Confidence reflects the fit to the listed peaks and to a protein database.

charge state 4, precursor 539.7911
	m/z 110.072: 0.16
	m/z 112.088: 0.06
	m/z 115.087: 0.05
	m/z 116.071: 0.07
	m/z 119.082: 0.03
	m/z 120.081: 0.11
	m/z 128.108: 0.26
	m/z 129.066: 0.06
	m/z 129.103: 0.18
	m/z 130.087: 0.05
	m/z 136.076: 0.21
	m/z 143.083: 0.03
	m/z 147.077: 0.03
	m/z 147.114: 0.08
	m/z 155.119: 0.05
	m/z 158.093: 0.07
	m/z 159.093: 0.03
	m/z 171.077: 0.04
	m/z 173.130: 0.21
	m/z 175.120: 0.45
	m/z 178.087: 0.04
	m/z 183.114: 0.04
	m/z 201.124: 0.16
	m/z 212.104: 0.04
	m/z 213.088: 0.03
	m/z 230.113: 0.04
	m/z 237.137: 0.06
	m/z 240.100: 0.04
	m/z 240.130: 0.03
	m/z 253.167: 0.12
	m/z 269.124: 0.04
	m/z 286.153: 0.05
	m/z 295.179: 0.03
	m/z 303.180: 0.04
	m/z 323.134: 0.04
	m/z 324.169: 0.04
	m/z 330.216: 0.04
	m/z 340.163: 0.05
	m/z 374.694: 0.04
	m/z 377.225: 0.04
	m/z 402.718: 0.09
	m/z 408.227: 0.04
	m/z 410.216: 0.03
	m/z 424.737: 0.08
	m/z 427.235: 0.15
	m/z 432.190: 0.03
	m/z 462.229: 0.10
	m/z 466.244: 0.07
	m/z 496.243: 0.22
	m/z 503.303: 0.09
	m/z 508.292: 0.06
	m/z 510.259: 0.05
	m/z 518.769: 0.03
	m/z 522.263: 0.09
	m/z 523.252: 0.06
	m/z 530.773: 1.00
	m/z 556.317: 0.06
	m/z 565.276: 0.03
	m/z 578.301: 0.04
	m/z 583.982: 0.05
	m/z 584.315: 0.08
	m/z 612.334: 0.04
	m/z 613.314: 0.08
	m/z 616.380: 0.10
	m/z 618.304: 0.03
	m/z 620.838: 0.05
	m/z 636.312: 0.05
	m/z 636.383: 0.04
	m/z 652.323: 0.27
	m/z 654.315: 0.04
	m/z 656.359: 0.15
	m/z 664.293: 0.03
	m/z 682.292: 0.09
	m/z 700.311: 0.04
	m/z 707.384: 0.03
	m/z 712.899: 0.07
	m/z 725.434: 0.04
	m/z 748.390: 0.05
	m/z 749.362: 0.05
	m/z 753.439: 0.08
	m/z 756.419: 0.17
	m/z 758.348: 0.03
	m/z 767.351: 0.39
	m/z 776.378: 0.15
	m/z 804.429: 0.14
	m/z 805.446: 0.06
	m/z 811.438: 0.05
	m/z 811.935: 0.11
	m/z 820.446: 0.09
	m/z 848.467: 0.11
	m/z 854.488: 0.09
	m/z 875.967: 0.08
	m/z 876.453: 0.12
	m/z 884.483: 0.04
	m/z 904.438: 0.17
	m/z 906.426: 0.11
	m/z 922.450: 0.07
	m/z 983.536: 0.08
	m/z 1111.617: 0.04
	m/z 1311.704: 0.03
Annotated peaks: {"175.120": "y(1)+ +R", "616.380": "y(5)+", "753.439": "y(6)+ +H", "377.225": "y(6)++", "854.488": "y(7)+ +T", "983.536": "y(8)+ +E", "1111.617": "y(9)+ +K", "556.317": "y(9)++", "620.838": "y(10)++ +E", "1311.704": "y(11)+ +A", "656.359": "y(11)++", "712.899": "y(12)++ +L", "756.419": "y(13)++ +S", "820.446": "y(14)++ +Q", "884.483": "y(15)++ +Q", "201.124": "b(2)+ +LS", "158.093": "y(1)-NH3+", "811.438": "y(14)-H2O++", "811.935": "y(14)-NH3++", "875.967": "y(15)-NH3++", "183.114": "b(2)-H2O+", "578.301": "b(11)-H2O++", "173.130": "a(2)+", "466.244": "int(HLTN)", "110.072": "immonium H", "112.088": "immonium R-NH3"}
Sequence: LSSTQQSLAEKETHLTNLR (high, 99%)
Molecular formula: C90H154N28O33 | Calculated mass: 2155.1233 Da | Matched intensity: 28% | Bond coverage: 13 of 18 | Source protein: ELKS/Rab6-interacting/CAST family member 1 (ERC1, Q8IUD2) | Position in protein: 895-913 | Organism: Homo sapiens

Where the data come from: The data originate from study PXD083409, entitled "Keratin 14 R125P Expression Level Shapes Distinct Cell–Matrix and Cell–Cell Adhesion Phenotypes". The material is from Homo sapiens. Cells grown 72 h, crosslinked with DTBP, lysed in RIPA, cell bodies washed off, adhesion complexes scraped, acetone-precipitated, in-gel trypsin digested; nanoLC-MS/MS (UltiMate 3000, Q Exactive HF, 60 min gradient), Mascot/Scaffold spectral counting. Recorded for this sample: material: integrin adhesion complexes from keratinocytes; time: 72 h culture; extract: DTBP-crosslinked integrin adhesion complex isolation, in-gel trypsin digestion. The proteins had been digested by trypsin. The instrument in this experiment was Q Exactive HF.